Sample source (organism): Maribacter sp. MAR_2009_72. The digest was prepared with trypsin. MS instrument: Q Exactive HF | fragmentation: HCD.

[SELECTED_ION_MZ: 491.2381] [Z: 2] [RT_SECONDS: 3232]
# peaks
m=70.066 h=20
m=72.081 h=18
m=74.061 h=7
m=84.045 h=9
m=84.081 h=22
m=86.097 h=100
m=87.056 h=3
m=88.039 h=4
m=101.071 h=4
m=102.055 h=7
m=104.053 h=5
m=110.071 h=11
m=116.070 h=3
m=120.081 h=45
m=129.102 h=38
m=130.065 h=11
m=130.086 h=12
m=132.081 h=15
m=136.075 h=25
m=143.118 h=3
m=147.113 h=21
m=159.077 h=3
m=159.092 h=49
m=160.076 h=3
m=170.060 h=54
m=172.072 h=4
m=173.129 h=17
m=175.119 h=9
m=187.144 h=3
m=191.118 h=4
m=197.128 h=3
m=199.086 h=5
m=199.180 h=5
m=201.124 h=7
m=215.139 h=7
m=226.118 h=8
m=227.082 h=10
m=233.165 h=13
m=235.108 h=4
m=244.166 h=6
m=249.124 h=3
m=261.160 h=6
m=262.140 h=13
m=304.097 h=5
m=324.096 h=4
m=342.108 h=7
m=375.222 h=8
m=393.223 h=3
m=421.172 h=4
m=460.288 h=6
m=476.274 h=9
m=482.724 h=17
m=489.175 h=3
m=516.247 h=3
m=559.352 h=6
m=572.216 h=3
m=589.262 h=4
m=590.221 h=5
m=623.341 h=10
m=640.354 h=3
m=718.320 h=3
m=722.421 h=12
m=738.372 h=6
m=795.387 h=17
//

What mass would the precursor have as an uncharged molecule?
It is 980.462 Da, since (m/z − 1.00728) × 2 gives that value.

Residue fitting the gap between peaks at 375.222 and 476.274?
Gap 101.052: threonine (T), residue mass 101.048.

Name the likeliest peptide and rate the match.
WGDFTLDK, probability 99%

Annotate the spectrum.
147.113 is y1 | 262.140 is y2 | 375.222 is y3 | 476.274 is y4 | 623.341 is y5 | 738.372 is y6 | 795.387 is y7 | 129.102 is y1-H2O | 130.086 is y1-NH3 | 482.724 is p-NH3^2+ | 187.144 is internal TL-CO | 197.128 is internal TL-H2O | 215.139 is internal TL | 249.124 is internal FT | 421.172 is internal GDFT | 74.061 is T immonium | 84.081 is K-NH3 immonium | 86.097 is L/I immonium | 88.039 is D immonium | 120.081 is F immonium | 159.092 is W immonium

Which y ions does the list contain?
y1, y2, y3, y4, y5, y6 and y7.